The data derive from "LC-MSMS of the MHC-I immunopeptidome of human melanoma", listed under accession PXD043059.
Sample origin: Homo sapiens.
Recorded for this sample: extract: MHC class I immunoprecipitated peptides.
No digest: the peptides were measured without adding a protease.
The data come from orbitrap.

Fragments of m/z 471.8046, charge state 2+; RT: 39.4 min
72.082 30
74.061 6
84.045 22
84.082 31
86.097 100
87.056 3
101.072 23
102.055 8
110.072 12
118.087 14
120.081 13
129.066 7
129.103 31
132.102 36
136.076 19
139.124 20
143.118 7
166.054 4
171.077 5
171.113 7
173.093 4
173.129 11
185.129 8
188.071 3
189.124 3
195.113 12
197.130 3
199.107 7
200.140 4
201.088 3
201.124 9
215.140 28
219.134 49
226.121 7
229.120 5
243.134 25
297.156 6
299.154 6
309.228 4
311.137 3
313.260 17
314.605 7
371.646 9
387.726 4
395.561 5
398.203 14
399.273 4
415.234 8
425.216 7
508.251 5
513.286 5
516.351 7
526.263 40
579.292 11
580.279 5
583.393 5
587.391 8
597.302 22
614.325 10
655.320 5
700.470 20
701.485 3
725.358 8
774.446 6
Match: LELAKAKAV [favoured, 70%]; else LELAQKKL [outside chance, 20%]; else LELAKKQL [outside chance, 5%]
Different peptides fit this precursor.
Measured neutral mass: 941.595 Da
Fragment matches (first sequence): 118.087 [y1+], 189.124 [y2+], 516.351 [y5+], 587.391 [y6+], 700.470 [y7+], 243.134 [b2+], 171.113 [y2-H2O+], 215.140 [a2+], 399.273 [int. AKAK], 72.082 [immonium V], 84.045 [immonium E-H2O], 84.082 [immonium K-NH3], 86.097 [immonium L/I], 102.055 [immonium E]